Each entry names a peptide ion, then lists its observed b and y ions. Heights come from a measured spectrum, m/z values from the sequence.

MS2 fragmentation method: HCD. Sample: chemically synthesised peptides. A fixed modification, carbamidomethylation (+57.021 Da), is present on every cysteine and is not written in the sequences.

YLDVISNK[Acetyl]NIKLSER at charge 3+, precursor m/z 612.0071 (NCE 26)
```text
175.1190; 200 <y1>
277.1547; 1300 <b2>
391.1936; 300 <y3>
392.1816; 1500 <b3>
491.2500; 400 <b4>
504.2776; 200 <y4>
515.3062; 200 <y8^2>
572.3276; 600 <y9^2>
604.3341; 100 <b5>
615.8437; 3601 <y10^2>
632.3726; 200 <y5>
672.3857; 4699 <y11^2>
721.9199; 1800 <y12^2>
722.4139; 700 <b12^2>
779.4334; 9999 <y13^2>
835.9754; 1200 <y14^2>
859.4996; 200 <y7>
1143.6481; 100 <y9>
1230.6801; 300 <y10>
```

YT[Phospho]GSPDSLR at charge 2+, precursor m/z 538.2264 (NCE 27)
```text
175.1190; 500 <y1>
288.2030; 200 <y2>
294.1610; 1500 <y5^2>
337.6770; 300 <y6^2>
345.0846; 1899 <b2>
375.2350; 1700 <y3>
402.1061; 100 <b3>
490.2620; 500 <y4>
587.3148; 9999 <y5>
674.3468; 2099 <y6>
731.3682; 8700 <y7>
912.3823; 1200 <y8>
```

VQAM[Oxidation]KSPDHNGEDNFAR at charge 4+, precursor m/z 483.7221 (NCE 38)
```text
175.1190; 9198 <y1>
197.1159; 300 <y3^2>
228.1343; 4599 <b2>
246.1561; 9999 <y2>
299.1714; 1999 <b3>
393.2245; 7299 <y3>
507.2674; 7699 <y4>
530.2338; 3501 <y9^2>
545.2390; 1200 <y14^3>
587.7473; 500 <y10^2>
622.2944; 5097 <y5>
636.2736; 2199 <y11^2>
679.7896; 2300 <y12^2>
743.8371; 400 <y13^2>
751.3369; 1700 <y6>
808.3584; 7001 <y7>
922.4013; 6401 <y8>
1059.4602; 1400 <y9>
1174.4872; 400 <y10>
1271.5399; 300 <y11>
```

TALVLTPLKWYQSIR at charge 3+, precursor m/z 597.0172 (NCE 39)
```text
173.0921; 9701 <b2>
175.1190; 2500 <y1>
286.1761; 4299 <b3>
288.2030; 500 <y2>
375.2350; 1000 <y3>
385.2445; 600 <b4>
490.7693; 2199 <y7^2>
503.2936; 1600 <y4>
547.3113; 700 <y8^2>
595.8376; 3798 <y9^2>
646.3615; 1400 <y10^2>
666.3569; 5400 <y5>
752.4377; 500 <y12^2>
808.9798; 300 <y13^2>
852.4363; 9999 <y6>
980.5312; 4799 <y7>
1093.6152; 1700 <y8>
1190.6681; 5698 <y9>
1291.7157; 800 <y10>
1404.7998; 600 <y11>
```

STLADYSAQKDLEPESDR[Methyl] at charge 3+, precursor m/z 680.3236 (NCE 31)
```text
189.0870; 2300 <b2>
189.1346; 1400 <y1>
302.1711; 1100 <b3>
309.1481; 3000 <y5^2>
373.2082; 600 <b4>
391.1936; 1200 <y3>
488.2351; 400 <b5>
520.2361; 800 <y4>
551.7724; 700 <y9^2>
590.7776; 500 <b11^2>
615.8017; 500 <y10^2>
617.2889; 9999 <y5>
651.3203; 1100 <y11^2>
694.8362; 2600 <y12^2>
746.3315; 1899 <y6>
776.3679; 3100 <y13^2>
824.8887; 300 <b15^2>
833.8814; 4399 <y14^2>
859.4156; 1600 <y7>
869.4000; 7099 <y15^2>
925.9420; 4599 <y16^2>
974.4425; 2600 <y8>
1102.5375; 1500 <y9>
1180.5481; 800 <b11>
1230.5961; 600 <y10>
1293.6321; 200 <b12>
1301.6332; 200 <y11>
1422.6747; 300 <b13>
```

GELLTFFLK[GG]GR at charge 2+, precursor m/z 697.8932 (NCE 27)
```text
175.1190; 200 <y1>
187.0713; 1300 <b2>
232.1404; 1600 <y2>
300.1554; 5800 <b3>
413.2395; 1100 <b4>
441.2532; 200 <y6^2>
474.2783; 1999 <y3>
491.7771; 400 <y7^2>
514.2871; 1200 <b5>
548.3191; 800 <y8^2>
587.3624; 2700 <y4>
604.8611; 900 <y9^2>
661.3555; 400 <b6>
669.3824; 100 <y10^2>
734.4308; 4899 <y5>
808.4240; 400 <b7>
881.4992; 6401 <y6>
921.5081; 300 <b8>
982.5469; 9999 <y7>
1095.6310; 2500 <y8>
1163.6459; 500 <b9>
1208.7150; 300 <y9>
```

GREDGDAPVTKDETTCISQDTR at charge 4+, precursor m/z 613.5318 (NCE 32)
```text
175.1190; 500 <y1>
214.1299; 100 <b2>
276.1666; 4599 <y2>
303.6457; 500 <y5^2>
315.6275; 100 <b6^2>
351.1461; 500 <b7^2>
360.1878; 200 <y6^2>
391.1936; 1400 <y3>
399.6725; 700 <b8^2>
440.2031; 400 <y7^2>
458.1994; 500 <b4>
491.2268; 200 <b14^3>
515.2208; 200 <b5>
518.9070; 400 <y13^3>
519.2521; 2199 <y4>
606.2842; 9999 <y5>
621.2914; 500 <b12^2>
630.2478; 3798 <b6>
644.9583; 200 <b18^3>
685.8127; 700 <b13^2>
701.2849; 5698 <b7>
719.3682; 3000 <y6>
736.3366; 600 <b14^2>
777.8569; 1700 <y13^2>
786.8605; 600 <b15^2>
827.3911; 400 <y14^2>
866.8758; 900 <b16^2>
875.9174; 600 <y15^2>
879.3989; 1500 <y7>
897.4061; 1899 <b9>
923.4178; 100 <b17^2>
980.4466; 400 <y8>
998.4537; 900 <b10>
1081.4943; 200 <y9>
1126.5487; 100 <b11>
1241.5757; 200 <b12>
1325.5638; 200 <y11>
```